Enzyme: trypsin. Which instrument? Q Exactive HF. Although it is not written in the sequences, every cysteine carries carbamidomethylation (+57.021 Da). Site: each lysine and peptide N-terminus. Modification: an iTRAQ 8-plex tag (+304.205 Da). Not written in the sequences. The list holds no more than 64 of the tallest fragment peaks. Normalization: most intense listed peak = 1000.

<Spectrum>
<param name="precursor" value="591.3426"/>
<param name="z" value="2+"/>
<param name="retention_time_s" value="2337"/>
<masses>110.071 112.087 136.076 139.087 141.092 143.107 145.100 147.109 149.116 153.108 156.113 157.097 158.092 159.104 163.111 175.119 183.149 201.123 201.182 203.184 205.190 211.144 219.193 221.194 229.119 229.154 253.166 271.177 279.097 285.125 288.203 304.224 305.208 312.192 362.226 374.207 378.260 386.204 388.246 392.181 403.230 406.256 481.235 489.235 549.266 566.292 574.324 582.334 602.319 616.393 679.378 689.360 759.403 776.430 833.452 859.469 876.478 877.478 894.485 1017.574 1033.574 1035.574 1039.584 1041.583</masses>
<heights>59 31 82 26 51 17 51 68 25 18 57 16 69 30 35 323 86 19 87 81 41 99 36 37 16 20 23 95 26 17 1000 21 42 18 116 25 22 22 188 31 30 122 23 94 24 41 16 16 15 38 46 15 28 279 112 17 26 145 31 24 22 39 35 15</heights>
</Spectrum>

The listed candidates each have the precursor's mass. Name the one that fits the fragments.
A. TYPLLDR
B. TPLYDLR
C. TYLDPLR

Answer: B

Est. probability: 99%
Labelled peaks:
ion	m/z
y1	175.119
y2	288.203
y3	403.230
y4	566.292
y5	679.378
y6	776.430
b1	406.256
b3	616.393
b5	894.485
y1-NH3	158.092
y2-NH3	271.177
y3-NH3	386.204
y4-NH3	549.266
y6-NH3	759.403
b5-H2O	876.478
a1	378.260
parent-H2O^2	582.334
int. PL-CO	183.149
int. DL-CO	201.123
int. PL	211.144
int. DL	229.119
int. YD	279.097
int. PLY	374.207
int. LYD	392.181
int. PLYD	489.235
int. PLYDL	602.319
R-NH3 immonium	112.087
Y immonium	136.076